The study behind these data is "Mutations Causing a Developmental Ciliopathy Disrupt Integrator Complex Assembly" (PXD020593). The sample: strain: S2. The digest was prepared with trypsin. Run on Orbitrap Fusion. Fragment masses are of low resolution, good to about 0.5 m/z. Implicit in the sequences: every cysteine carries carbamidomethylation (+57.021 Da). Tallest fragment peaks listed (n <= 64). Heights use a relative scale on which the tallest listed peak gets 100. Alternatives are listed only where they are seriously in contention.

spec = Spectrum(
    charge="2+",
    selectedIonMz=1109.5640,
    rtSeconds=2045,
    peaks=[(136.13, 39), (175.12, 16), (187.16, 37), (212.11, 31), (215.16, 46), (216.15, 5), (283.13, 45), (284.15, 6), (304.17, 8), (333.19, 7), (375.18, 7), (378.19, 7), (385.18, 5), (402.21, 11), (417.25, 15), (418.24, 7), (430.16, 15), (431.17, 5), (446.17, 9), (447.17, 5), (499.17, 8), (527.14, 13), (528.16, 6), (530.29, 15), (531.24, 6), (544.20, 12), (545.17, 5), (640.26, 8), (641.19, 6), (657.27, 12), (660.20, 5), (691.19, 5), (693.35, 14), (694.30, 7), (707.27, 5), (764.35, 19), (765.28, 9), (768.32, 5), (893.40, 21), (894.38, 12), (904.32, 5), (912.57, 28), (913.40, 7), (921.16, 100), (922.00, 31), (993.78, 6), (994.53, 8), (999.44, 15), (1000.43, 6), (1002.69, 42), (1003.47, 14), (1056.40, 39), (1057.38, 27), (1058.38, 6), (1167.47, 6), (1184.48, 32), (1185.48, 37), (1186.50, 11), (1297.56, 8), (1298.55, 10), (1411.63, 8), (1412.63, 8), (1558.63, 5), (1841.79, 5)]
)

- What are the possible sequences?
  TLYPNAFNLQYEAYLLER, 99%

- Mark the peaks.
  136.13 -> imm Y | 175.12 -> y1 | 187.16 -> a2 | 215.16 -> b2 | 304.17 -> y2 | 378.19 -> b3 | 417.25 -> y3 | 530.29 -> y4 | 531.24 -> y4 isotope | 640.26 -> y10-H2O(2+) | 660.20 -> b6 | 693.35 -> y5 | 694.30 -> y5 isotope | 764.35 -> y6 | 765.28 -> y6 isotope | 893.40 -> y7 | 894.38 -> y7 isotope | 904.32 -> b8-NH3 | 921.16 -> y15(2+) or b8 | 1002.69 -> y16(2+) | 1056.40 -> y8 | 1057.38 -> y8 isotope | 1167.47 -> y9-NH3 | 1184.48 -> y9 | 1411.63 -> y11 | 1412.63 -> y11 isotope | 1558.63 -> y12

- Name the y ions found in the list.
  y1, y2, y3, y4, y5, y6, y7, y8, y9, y11, y12 and y16.

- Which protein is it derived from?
  Integrator complex subunit 10 (IntS10, Q9VZM7, Drosophila melanogaster), residues 35 to 52.

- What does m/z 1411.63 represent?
  Peak m/z 1411.63 -> y11: the last 11 residues (NLQYEAYLLER), charge 1+.